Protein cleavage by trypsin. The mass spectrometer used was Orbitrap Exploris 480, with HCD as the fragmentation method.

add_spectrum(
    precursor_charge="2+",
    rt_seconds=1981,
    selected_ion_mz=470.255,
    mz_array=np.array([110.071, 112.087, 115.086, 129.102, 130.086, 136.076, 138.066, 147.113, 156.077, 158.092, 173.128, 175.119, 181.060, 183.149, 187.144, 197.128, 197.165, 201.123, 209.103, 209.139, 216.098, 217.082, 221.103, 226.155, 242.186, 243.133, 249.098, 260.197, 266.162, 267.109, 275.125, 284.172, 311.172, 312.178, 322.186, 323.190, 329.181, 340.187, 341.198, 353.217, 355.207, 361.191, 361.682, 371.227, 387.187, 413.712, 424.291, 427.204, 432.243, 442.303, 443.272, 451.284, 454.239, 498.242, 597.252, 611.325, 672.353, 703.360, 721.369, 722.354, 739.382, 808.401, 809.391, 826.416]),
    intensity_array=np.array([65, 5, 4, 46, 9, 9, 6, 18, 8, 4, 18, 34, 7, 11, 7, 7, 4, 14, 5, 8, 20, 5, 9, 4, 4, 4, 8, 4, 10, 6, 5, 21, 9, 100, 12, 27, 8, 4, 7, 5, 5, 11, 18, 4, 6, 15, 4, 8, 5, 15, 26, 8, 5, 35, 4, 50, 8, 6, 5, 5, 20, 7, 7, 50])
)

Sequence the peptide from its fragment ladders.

The precursor ion at m/z 470.255 carries charge 2+, so its neutral mass is 938.495 Da.

Stepping through the y ions from the C-terminus, beginning from water plus a proton (19.018):
y1 175.119: +156.101 = R
y2 312.178: +137.059 = H
y3 427.204: +115.026 = D
y4 498.242: +71.038 = A
y5 611.325: +113.083 = L/I
y6 739.382: +128.057 = Q
y7 826.416: +87.034 = S
MH+ minus the last y ion: 113.09 = L/I

b series, read from the N-terminus, starting from a proton (1.007):
b2 201.123: +200.116 = maybe L/I + S, or T + V; order not shown
b3 329.181: +128.058 = Q

The spectrum matches ISQLADHR, whose calculated mass is 938.493 Da. The ladders do not distinguish L from I.

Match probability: 0.99
Peaks accounted for: [(110.071, "immonium H"), (112.087, "immonium R-NH3"), (158.092, "y(1)-NH3"), (173.128, "a(2)"), (175.119, "y(1)"), (201.123, "b(2)"), (216.098, "SQ internal"), (311.172, "b(3)-H2O"), (312.178, "y(2)"), (329.181, "b(3)"), (361.191, "y(6)-H2O++"), (361.682, "y(6)-NH3++"), (413.712, "y(7)++"), (427.204, "y(3)"), (498.242, "y(4)"), (611.325, "y(5)"), (721.369, "y(6)-H2O"), (722.354, "y(6)-NH3"), (739.382, "y(6)"), (808.401, "y(7)-H2O"), (809.391, "y(7)-NH3"), (826.416, "y(7)")]